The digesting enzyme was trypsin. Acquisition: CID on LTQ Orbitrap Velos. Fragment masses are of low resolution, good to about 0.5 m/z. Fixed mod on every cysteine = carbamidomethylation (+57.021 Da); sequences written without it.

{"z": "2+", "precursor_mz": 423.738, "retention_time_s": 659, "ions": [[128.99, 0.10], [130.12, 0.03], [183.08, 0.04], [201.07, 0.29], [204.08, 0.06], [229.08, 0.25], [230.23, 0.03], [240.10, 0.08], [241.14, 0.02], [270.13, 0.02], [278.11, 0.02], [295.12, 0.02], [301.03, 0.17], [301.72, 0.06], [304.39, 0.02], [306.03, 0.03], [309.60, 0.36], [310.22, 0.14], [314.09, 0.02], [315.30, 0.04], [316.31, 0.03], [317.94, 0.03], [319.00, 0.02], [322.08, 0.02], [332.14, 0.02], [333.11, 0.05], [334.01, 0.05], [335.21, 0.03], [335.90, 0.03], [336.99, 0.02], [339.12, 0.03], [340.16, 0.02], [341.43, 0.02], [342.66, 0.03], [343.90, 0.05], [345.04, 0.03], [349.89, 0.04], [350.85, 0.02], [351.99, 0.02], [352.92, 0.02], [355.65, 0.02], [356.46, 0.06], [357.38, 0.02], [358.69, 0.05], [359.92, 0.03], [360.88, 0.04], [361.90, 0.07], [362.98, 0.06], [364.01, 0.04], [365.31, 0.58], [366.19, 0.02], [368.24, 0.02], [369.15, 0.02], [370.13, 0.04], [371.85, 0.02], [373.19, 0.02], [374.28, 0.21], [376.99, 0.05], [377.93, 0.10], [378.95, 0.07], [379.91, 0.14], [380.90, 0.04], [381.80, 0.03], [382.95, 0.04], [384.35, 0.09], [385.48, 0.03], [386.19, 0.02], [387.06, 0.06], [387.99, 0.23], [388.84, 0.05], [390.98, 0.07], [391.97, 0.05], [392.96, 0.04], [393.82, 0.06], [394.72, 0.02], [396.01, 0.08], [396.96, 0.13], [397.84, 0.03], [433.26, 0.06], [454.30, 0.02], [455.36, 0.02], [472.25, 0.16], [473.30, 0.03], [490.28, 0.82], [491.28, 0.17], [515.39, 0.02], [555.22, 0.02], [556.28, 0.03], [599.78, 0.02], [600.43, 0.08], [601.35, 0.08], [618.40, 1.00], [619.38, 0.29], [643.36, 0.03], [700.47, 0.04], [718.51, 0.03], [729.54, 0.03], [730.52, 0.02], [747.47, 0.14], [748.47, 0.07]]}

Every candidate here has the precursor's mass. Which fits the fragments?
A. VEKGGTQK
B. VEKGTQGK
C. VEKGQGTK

VEKGTQGK, option B. The b and y ions that match come to 10 for A, 15 for B and 11 for C.

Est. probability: 0.99
Peak labels:
204.08	y2
332.14	y3
433.26	y4
490.28	y5
618.40	y6
309.60	y6 2+
747.47	y7
374.28	y7 2+
229.08	b2
643.36	b6
700.47	b7
128.99	y1-H2O
472.25	y5-H2O
600.43	y6-H2O
601.35	y6-NH3
365.31	y7-H2O 2+
201.07	a2
491.28	y5 isotope
619.38	y6 isotope
748.47	y7 isotope